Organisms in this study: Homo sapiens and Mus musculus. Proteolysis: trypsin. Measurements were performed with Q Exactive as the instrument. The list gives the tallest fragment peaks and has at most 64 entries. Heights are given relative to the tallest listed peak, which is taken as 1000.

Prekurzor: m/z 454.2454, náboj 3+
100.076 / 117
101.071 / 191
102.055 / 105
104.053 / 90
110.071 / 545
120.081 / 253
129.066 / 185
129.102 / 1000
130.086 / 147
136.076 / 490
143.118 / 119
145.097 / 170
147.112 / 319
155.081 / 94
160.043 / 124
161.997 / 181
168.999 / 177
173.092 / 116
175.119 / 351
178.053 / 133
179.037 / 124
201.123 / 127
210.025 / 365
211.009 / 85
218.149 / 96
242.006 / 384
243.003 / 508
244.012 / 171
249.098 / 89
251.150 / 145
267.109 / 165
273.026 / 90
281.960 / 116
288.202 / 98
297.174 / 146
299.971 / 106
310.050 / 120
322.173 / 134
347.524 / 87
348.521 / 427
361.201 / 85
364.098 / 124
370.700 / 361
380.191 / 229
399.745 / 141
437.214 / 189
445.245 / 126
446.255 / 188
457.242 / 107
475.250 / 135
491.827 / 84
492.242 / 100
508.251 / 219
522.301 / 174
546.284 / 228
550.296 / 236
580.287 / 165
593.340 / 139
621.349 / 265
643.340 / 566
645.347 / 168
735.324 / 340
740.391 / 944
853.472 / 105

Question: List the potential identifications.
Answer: AGLEHLPPAEQAK
Match confidence: high
Also possible: none in contention

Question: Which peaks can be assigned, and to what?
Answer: [(101.071, "a2"), (102.055, "E immonium"), (110.071, "H immonium"), (129.066, "b2"), (129.102, "y1-H2O"), (130.086, "y1-NH3"), (147.112, "y1"), (201.123, "y2-NH3"), (218.149, "y2"), (322.173, "y6++"), (370.700, "y7++"), (380.191, "internal-LEH"), (437.214, "internal-GLEH"), (457.242, "y4-H2O"), (475.250, "y4"), (508.251, "b5"), (546.284, "y5"), (643.340, "y6"), (645.347, "y12++"), (740.391, "y7"), (853.472, "y8")]

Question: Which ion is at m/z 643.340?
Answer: m/z 643.340 is due to y6, that is, the last 6 residues (PAEQAK), charge 1+.